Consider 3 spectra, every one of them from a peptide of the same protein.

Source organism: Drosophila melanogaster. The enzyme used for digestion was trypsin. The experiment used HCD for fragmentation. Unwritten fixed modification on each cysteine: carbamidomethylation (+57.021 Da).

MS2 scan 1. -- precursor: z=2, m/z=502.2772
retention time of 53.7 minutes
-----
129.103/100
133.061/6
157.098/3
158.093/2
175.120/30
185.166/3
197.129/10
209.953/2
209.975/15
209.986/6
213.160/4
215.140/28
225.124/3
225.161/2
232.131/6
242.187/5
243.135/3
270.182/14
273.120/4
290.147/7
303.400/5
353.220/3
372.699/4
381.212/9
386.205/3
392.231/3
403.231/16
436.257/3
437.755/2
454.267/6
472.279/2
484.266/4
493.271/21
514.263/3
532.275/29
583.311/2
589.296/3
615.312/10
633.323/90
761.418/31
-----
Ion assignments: 175.120 is y1; 290.147 is y2; 403.231 is y3; 532.275 is y4; 633.323 is y5; 761.418 is y6; 381.212 is y6^2+; 437.755 is y7^2+; 243.135 is b2; 472.279 is b4; 158.093 is y1-NH3; 273.120 is y2-NH3; 386.205 is y3-NH3; 514.263 is y4-H2O; 615.312 is y5-H2O; 372.699 is y6-NH3^2+; 225.124 is b2-H2O; 353.220 is b3-H2O; 454.267 is b4-H2O; 583.311 is b5-H2O; 215.140 is a2; 493.271 is precursor-H2O^2+; 242.187 is internal-LK
Interpretation: ELKTELDR
Confidence: 99%
Competing matches: none

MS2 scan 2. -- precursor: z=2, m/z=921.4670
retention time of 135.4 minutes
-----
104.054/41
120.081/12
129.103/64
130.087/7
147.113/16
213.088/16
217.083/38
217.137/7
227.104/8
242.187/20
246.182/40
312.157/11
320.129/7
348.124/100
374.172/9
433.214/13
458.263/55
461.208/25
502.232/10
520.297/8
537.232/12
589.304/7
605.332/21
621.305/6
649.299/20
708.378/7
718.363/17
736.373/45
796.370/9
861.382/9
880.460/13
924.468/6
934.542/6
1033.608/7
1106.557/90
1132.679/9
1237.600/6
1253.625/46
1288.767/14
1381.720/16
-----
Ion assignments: 147.113 is y1; 246.182 is y2; 458.263 is y4; 605.332 is y5; 880.460 is y7; 1106.557 is y9; 1253.625 is y10; 1381.720 is y11; 217.083 is b2; 348.124 is b3; 461.208 is b4; 589.304 is b5; 736.373 is b6; 1237.600 is b10; 129.103 is y1-H2O; 130.087 is y1-NH3; 718.363 is b6-H2O; 320.129 is a3; 433.214 is a4; 708.378 is a6; 213.088 is internal-PD; 227.104 is internal-PE; 242.187 is internal-LK; 312.157 is internal-PDV; 374.172 is internal-FPE; 502.232 is internal-PEFQ; 520.297 is internal-MLKF; 649.299 is internal-PEFQF; 104.054 is Imm-M; 120.081 is Imm-F
Interpretation: TDMLKFPEFQFPDVK
Confidence: 99%
Competing matches: none

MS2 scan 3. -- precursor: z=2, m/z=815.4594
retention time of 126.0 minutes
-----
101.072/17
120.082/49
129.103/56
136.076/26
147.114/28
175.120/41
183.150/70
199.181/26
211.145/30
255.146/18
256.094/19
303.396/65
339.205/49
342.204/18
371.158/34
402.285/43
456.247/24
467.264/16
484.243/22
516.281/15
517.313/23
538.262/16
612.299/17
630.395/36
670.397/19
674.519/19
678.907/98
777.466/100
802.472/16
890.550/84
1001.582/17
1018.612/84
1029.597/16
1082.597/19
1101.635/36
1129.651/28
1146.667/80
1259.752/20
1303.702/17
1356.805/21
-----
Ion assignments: 175.120 is y1; 402.285 is y3; 517.313 is y4; 630.395 is y5; 777.466 is y6; 890.550 is y7; 1018.612 is y8; 1146.667 is y9; 1259.752 is y10; 1356.805 is y11; 678.907 is y11^2+; 371.158 is b4; 484.243 is b5; 612.299 is b6; 1001.582 is y8-NH3; 1129.651 is y9-NH3; 670.397 is y11-NH3^2+; 256.094 is b3-H2O; 456.247 is a5; 183.150 is internal-PI-CO; 211.145 is internal-PI; 339.205 is internal-PIQ; 467.264 is internal-PIQQ; 101.072 is Imm-Q; 120.082 is Imm-F
Interpretation: ASDPIQQLFLDKVR
Confidence: 99%
Competing matches: none

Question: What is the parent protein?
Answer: ATP synthase-coupling factor 6, mitochondrial (ATPsynCF6, Q24407).

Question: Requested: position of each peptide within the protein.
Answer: ASDPIQQLFLDKVR (31-44), ELKTELDR (65-72), TDMLKFPEFQFPDVK (83-97).

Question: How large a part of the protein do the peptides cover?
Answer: covered=37; length=106 residues; coverage=35%